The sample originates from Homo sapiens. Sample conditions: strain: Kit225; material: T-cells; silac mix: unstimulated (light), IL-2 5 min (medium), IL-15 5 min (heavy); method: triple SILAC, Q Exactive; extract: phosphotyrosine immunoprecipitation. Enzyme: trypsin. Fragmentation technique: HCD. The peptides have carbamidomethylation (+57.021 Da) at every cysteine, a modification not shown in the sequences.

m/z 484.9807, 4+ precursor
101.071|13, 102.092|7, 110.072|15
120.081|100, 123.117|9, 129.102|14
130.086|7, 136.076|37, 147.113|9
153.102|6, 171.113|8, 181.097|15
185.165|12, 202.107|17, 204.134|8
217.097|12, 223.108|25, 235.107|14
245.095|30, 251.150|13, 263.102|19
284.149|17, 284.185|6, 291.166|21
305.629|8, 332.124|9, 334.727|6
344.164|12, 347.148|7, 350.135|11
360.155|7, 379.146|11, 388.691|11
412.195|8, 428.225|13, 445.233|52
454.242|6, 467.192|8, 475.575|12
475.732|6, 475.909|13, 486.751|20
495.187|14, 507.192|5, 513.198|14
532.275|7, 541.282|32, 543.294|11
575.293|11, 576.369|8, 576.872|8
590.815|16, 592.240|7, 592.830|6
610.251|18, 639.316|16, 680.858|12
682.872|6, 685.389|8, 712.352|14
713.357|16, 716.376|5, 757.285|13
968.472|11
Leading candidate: FDSYPM(ox)VLGAQHFHSGK 99%
Modified residues: oxidation on M6 | Calculated mass: 1935.8938 Da | Observed mass: 1935.894 Da | Order not fixed by the main ion series: F1-D2, G9-Q11
Peak annotations: 101.071 immonium Q, 110.072 immonium H, 120.081 immonium F, 129.102 y1-18, 130.086 y1-17, 136.076 immonium Y, 147.113 y1, 171.113 int(LG), 204.134 y2, 235.107 a2, 245.095 b2-18, 263.102 b2, 291.166 y3, 332.124 b3-18, 344.164 int(PM(ox)V), 350.135 b3, 412.195 y7-17^2, 428.225 y4, 475.575 y13^3, 475.732 y9-18^2, 475.909 y13^3 M+1, 495.187 b4-18, 513.198 b4, 532.275 y10-18^2, 541.282 y10^2, 575.293 y5, 590.815 y11^2, 592.240 b5-18, 610.251 b5, 712.352 y6, 757.285 b6, 968.472 y9